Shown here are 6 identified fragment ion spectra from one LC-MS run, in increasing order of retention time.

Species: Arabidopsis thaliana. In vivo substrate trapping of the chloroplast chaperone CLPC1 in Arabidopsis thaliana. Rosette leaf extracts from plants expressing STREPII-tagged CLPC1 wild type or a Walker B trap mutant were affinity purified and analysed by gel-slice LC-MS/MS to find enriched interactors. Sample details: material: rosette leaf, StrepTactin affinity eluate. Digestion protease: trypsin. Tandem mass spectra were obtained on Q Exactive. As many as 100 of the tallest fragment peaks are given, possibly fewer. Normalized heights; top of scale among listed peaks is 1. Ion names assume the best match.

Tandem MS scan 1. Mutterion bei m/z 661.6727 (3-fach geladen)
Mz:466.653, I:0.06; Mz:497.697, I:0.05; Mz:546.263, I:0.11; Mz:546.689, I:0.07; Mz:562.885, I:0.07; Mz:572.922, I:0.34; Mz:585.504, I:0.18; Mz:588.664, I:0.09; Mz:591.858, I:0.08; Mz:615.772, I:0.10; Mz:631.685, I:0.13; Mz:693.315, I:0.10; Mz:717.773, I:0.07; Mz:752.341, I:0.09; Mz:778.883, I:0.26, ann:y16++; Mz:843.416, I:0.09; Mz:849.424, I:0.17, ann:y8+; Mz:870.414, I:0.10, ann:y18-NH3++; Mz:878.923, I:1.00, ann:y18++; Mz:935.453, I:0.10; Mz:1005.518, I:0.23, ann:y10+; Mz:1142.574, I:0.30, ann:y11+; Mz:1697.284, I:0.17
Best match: IIAETGAGQHGVATATVC(+57.02)AR
Assignment confidence: 90%
Lower-ranked matches: n/a
Elemental formula: C82H139N27O28S
Cleavages seen: 5 of 19
Precursor neutral mass: 1981.996 Da

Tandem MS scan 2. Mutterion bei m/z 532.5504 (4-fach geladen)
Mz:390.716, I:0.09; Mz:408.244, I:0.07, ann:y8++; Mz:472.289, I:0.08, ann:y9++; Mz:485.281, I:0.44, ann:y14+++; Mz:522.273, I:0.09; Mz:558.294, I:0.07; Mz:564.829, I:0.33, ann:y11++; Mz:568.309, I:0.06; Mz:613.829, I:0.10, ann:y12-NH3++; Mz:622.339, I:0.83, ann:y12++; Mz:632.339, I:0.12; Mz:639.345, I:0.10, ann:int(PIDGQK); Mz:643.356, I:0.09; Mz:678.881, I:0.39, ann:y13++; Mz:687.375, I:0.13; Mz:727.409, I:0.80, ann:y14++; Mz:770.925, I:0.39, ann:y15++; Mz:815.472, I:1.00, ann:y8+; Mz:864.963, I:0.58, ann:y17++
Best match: VSLVSTSPIDGQKPGTSGLRK
Assignment confidence: 90%
Lower-ranked matches: n/a
Elemental formula: C91H159N27O31
Cleavages seen: 8 of 20
Precursor neutral mass: 2126.172 Da

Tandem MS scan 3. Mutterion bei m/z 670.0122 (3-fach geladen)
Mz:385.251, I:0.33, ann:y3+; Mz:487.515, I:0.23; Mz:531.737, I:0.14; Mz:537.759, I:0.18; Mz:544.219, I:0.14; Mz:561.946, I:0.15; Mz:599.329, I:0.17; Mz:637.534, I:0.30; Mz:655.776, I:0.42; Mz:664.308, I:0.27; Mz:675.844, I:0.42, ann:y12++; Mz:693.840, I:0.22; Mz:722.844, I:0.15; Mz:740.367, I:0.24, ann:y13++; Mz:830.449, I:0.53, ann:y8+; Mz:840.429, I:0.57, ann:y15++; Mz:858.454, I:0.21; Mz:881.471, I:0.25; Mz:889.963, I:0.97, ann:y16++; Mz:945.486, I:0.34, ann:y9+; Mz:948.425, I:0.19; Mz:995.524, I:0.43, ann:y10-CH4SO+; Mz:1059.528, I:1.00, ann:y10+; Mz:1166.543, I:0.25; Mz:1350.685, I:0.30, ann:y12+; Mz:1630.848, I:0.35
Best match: TQVTVEYKNDGGAM(+15.99)IPIR
Assignment confidence: 90%
Lower-ranked matches: n/a
Elemental formula: C86H142N24O29S
Cleavages seen: 8 of 17
Protein's organism: Arabidopsis thaliana
Precursor neutral mass: 2007.015 Da

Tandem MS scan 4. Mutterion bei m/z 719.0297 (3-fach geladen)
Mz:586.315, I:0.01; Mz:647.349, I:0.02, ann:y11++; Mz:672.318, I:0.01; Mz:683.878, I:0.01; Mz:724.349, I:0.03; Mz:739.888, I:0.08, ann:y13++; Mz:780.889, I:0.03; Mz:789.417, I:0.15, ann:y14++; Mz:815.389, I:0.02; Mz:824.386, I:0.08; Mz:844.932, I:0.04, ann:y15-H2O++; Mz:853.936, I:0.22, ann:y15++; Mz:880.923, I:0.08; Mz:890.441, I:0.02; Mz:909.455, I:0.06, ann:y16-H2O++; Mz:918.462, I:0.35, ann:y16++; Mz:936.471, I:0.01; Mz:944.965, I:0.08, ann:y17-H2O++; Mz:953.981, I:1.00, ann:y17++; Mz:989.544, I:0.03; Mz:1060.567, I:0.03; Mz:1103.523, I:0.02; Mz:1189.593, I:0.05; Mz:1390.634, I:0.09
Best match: TFAEEVNAAFRDSAEKELK
Assignment confidence: 90%
Lower-ranked matches: n/a
Elemental formula: C94H147N25O33
Cleavages seen: 6 of 18
Precursor neutral mass: 2154.067 Da

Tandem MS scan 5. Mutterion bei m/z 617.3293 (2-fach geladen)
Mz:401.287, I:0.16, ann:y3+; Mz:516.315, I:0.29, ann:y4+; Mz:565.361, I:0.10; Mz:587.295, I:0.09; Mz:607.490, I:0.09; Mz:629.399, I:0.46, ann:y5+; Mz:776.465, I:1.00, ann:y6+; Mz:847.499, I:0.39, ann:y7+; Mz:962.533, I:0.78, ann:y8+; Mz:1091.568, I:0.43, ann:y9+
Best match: AAEDAFLDLIR
Assignment confidence: 99%
Lower-ranked matches: n/a
Elemental formula: C55H88N14O18
Cleavages seen: 7 of 10
Precursor neutral mass: 1232.644 Da

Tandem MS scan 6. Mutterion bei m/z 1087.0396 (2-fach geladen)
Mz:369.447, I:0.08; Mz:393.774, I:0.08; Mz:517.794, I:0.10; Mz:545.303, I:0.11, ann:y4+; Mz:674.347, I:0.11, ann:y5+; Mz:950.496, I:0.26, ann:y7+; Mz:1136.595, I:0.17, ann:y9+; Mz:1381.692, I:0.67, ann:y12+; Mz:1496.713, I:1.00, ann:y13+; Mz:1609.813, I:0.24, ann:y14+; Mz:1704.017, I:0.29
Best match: LTDSFLDGTSSVYLEELQR
Assignment confidence: 90%
Lower-ranked matches: n/a
Elemental formula: C95H149N23O35
Cleavages seen: 7 of 18
Precursor neutral mass: 2172.065 Da